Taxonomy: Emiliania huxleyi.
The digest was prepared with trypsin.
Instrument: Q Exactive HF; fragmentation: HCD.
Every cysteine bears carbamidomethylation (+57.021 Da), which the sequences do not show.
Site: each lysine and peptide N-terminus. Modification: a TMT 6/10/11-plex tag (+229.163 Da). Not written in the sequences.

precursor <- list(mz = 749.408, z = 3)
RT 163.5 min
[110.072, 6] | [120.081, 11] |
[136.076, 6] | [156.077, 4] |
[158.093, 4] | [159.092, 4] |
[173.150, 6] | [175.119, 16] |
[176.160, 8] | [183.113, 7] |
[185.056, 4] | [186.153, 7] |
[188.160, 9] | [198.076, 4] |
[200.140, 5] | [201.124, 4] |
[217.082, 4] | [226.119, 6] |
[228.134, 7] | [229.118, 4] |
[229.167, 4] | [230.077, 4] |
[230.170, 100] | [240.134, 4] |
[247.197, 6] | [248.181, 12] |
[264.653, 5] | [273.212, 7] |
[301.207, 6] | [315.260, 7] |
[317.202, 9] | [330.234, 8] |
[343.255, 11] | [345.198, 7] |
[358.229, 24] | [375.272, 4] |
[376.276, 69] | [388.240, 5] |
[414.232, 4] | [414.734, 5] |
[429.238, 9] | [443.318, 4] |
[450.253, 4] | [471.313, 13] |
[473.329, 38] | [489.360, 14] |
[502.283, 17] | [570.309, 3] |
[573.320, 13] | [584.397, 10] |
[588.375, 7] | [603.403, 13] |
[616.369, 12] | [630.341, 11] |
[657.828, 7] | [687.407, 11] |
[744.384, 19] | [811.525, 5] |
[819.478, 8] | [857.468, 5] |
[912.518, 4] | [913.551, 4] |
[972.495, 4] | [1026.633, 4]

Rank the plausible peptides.
SANAGNLDDNLLSENIK [0.99]

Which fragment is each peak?
230.170 (cleaved tag) | 317.202 (b1) | 376.276 (y1) | 388.240 (b2) | 489.360 (y2) | 502.283 (b3) | 573.320 (b4) | 603.403 (y3) | 630.341 (b5) | 744.384 (b6) | 819.478 (y5) | 857.468 (b7) | 972.495 (b8)

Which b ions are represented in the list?
b1, b2, b3, b4, b5, b6, b7 and b8.

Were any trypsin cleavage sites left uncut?
The peptide contains none.